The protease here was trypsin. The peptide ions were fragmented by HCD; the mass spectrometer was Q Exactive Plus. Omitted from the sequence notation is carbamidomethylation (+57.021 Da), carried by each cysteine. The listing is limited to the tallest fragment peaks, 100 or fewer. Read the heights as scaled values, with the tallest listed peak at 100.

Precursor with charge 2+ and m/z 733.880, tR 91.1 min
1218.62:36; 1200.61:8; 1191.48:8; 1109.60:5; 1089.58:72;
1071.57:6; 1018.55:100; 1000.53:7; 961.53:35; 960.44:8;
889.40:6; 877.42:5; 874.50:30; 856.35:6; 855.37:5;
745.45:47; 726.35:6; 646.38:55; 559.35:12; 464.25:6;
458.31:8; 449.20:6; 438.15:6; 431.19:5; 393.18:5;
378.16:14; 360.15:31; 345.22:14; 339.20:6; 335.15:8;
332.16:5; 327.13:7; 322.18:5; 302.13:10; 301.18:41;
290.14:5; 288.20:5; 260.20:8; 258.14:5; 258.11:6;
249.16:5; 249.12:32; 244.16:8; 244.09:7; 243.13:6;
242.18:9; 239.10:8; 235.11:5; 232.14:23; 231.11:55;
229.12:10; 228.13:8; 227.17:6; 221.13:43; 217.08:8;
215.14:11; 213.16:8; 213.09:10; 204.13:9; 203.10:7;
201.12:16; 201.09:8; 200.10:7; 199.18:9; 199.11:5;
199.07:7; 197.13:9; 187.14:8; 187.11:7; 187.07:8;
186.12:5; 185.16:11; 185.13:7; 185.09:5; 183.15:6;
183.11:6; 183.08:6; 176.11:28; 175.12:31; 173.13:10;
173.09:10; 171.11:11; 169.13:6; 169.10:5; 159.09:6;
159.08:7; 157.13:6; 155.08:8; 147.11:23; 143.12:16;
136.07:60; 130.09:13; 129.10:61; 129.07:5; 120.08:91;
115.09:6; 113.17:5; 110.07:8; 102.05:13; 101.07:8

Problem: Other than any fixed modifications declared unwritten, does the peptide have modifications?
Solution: Yes. Modification(s): deamidation on Q3.

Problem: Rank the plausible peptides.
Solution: FTQ[Deamidated]AGSEVSTLLGR, almost certain

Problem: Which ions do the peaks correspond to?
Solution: 175.12 [y1 +R], 232.14 [y2 +G], 345.22 [y3 +L], 458.31 [y4 +L], 559.35 [y5 +T], 646.38 [y6 +S], 745.45 [y7 +V], 874.50 [y8 +E], 961.53 [y9 +S], 1018.55 [y10 +G], 1089.58 [y11 +A], 1218.62 [y12 +Q[Deamidated]], 249.12 [b2 +FT], 378.16 [b3 +Q[Deamidated]], 449.20 [b4 +A], 1000.53 [y10-H2O], 1071.57 [y11-H2O], 1200.61 [y12-H2O], 231.11 [b2-H2O], 360.15 [b3-H2O], 431.19 [b4-H2O], 221.13 [a2], 101.07 [internal AG-CO], 129.07 [internal AG], 143.12 [internal LG-CO], 169.10 [internal VS-H2O], 171.11 [internal LG], 173.09 [internal Q[Deamidated]A-CO], 187.11 [internal VS], 187.14 [internal TL-CO], 197.13 [internal TL-H2O], 199.07 [internal SE-H2O], 199.18 [internal LL-CO], 201.09 [internal Q[Deamidated]A], 201.12 [internal EV-CO], 215.14 [internal TL], 217.08 [internal SE], 227.17 [internal LL], 229.12 [internal EV], 258.11 [internal Q[Deamidated]AG], 302.13 [internal TQ[Deamidated]A], 102.05 [imm(E)], 120.08 [imm(F)]

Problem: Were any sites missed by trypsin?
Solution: Count: 0.

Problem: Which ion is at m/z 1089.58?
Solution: Peak at m/z 1089.58, assigned y11: the last 11 residues (AGSEVSTLLGR), charge 1+.

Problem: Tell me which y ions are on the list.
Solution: y1, y2, y3, y4, y5, y6, y7, y8, y9, y10, y11 and y12.

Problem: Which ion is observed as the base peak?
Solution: m/z 1018.55 is assigned as y10, that is, the last 10 residues (GSEVSTLLGR), charge 1+.